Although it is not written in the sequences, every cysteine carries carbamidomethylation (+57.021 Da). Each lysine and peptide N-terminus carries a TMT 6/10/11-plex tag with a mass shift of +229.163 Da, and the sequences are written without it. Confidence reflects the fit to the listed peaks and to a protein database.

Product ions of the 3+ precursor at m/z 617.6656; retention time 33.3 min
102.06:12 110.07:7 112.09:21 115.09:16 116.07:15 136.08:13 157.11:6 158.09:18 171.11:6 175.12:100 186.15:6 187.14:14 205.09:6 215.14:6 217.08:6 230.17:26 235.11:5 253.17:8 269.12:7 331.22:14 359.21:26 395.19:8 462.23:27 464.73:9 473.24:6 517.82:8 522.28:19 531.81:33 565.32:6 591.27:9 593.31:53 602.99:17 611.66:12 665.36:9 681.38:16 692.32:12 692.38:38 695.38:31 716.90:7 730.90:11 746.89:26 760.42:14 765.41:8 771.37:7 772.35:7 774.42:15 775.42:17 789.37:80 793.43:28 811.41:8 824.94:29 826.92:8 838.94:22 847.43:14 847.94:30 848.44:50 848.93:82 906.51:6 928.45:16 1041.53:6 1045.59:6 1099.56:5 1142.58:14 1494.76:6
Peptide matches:
1. EYAVTIRPTEASER, 99%
PTMs: only the fixed ones; Chemical formula: C77[13C]4H132N21[15N]O27; Share of listed intensity explained: 69%; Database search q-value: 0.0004; Organism: Rattus norvegicus; Measured neutral mass: 1849.975 Da
Identified fragments: {"102.06": "E immonium", "112.09": "R-NH3 immonium", "136.08": "Y immonium", "157.11": "y1-H2O", "158.09": "y1-NH3", "171.11": "int. AV", "175.12": "y1", "187.14": "int. TI-CO", "215.14": "int. TI", "217.08": "int. SE", "230.17": "whole tag", "235.11": "int. YA", "331.22": "a1", "359.21": "b1", "395.19": "y7++", "462.23": "y4", "464.73": "y8-NH3++", "473.24": "y8++", "522.28": "b2", "531.81": "b7++", "565.32": "a3", "591.27": "y5", "593.31": "b3", "611.66": "precursor-H2O+++", "665.36": "y12++", "692.32": "y6", "692.38": "b4", "695.38": "b10++", "730.90": "b11++", "746.89": "y13++", "765.41": "b12-H2O++", "771.37": "y7-H2O", "772.35": "y7-NH3", "774.42": "b12++", "775.42": "b5-H2O", "789.37": "y7", "793.43": "b5", "838.94": "b13++", "906.51": "b6", "928.45": "y8-NH3", "1041.53": "y9-NH3", "1045.59": "b7-NH3", "1142.58": "y10-NH3"}

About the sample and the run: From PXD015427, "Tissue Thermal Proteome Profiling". Biological source: Rattus norvegicus. Cleaved with trypsin. The instrument was Q Exactive, and the fragmentation method was HCD.